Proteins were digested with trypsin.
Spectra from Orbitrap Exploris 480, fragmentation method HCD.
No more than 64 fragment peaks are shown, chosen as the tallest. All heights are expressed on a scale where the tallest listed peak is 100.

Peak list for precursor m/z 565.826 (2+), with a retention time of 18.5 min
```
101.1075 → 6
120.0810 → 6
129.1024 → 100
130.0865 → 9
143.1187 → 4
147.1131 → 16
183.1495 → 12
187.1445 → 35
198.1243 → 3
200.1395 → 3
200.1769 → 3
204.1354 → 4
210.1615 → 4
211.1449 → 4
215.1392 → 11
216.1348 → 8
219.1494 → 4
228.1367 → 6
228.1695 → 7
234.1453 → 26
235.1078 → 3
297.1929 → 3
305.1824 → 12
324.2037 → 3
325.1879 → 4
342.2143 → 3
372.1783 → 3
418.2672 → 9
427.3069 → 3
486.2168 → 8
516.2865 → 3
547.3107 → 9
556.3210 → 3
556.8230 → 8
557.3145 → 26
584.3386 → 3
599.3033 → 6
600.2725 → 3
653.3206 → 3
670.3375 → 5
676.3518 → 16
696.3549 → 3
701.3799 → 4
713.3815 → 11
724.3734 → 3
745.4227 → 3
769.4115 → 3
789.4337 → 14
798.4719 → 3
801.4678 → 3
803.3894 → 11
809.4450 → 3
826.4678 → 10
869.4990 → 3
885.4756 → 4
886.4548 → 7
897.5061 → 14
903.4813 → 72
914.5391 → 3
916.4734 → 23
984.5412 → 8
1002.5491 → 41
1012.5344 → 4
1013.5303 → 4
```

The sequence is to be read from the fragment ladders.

In neutral form, the 2+ precursor at m/z 565.826 has a mass of 1129.637 Da.

y ions read from the C-terminal end; the starting point is water plus a proton (19.018):
y1 147.1131: +128.0953 = K
y2 234.1453: +87.0322 = S
y3 305.1824: +71.0371 = A
y4 418.2672: +113.0848 = L/I
y5 547.3107: +129.0435 = E
y6 676.3518: +129.0411 = E
y7 789.4337: +113.0819 = L/I
y8 903.4813: +114.0476 = N
y9 1002.5491: +99.0678 = V
Gap from the last y ion to MH+: 128.10 = K

For the b series, read from the N-terminus and start from a proton (1.007):
b2 228.1695: +227.1622 = a mass that would fit K + V
b3 342.2143: +114.0448 = N
b5 584.3386: +242.1243 = a mass that would fit E + L/I, or K + N
b6 713.3815: +129.0429 = E
b7 826.4678: +113.0863 = L/I
b8 897.5061: +71.0383 = A
b9 984.5412: +87.0351 = S
Final b -> MH+ less water: 128.09 = K

Calculated mass 1129.634 Da; matched peptide KVNLEELASK. Note that the steps do not separate L from I.

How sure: 0.99
Peak annotations:
147.1131 → y1
234.1453 → y2
305.1824 → y3
418.2672 → y4
547.3107 → y5
676.3518 → y6
789.4337 → y7
903.4813 → y8
1002.5491 → y9
228.1695 → b2
342.2143 → b3
584.3386 → b5
713.3815 → b6
826.4678 → b7
897.5061 → b8
984.5412 → b9
129.1024 → y1-H2O
130.0865 → y1-NH3
216.1348 → y2-H2O
885.4756 → y8-H2O
886.4548 → y8-NH3
210.1615 → b2-H2O
211.1449 → b2-NH3
324.2037 → b3-H2O
325.1879 → b3-NH3
696.3549 → b6-NH3
809.4450 → b7-NH3
101.1075 → a1
200.1769 → a2
798.4719 → a7
556.8230 → parent-H2O²⁺
557.3145 → parent-NH3²⁺
200.1395 → int(NL-CO)
228.1367 → int(NL)
372.1783 → int(LEE)
486.2168 → int(NLEE)